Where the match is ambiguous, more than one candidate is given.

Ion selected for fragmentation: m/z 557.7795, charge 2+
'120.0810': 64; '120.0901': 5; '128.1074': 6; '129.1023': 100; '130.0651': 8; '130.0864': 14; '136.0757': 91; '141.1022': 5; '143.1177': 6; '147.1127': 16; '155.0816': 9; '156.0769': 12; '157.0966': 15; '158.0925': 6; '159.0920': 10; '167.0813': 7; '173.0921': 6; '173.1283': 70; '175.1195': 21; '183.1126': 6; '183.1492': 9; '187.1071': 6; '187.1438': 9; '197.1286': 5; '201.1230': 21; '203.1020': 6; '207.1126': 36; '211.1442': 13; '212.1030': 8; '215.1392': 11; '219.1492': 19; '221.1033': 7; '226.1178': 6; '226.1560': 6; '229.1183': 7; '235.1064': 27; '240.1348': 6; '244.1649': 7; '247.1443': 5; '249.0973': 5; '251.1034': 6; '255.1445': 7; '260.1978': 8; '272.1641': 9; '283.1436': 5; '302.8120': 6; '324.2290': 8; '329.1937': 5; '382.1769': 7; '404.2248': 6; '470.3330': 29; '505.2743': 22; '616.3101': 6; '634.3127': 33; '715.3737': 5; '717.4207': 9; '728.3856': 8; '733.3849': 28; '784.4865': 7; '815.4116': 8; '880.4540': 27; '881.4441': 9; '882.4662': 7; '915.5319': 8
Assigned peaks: y1 at 175.1195, y4 at 404.2248, y5 at 505.2743, y6 at 634.3127, y7 at 733.3849, y8 at 880.4540, b2 at 235.1064, b3 at 382.1769, y1-NH3 at 158.0925, y6-H2O at 616.3101, y7-H2O at 715.3737, a2 at 207.1126, imm(F) at 120.0810, imm(Y) at 136.0757
Candidates, best first:
* AYFVETATGR | 0.99
Share of listed intensity explained: 39% | Bond coverage: 6 of 9 | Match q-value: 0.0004 | Stretches of unproven order: A1-Y2, A7-G9

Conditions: The sample: material: conidial surface peptides (trypsin shaving); medium: potato dextrose agar. The peptides result from digestion with trypsin. The mass spectrometer used for acquisition was Q Exactive HF.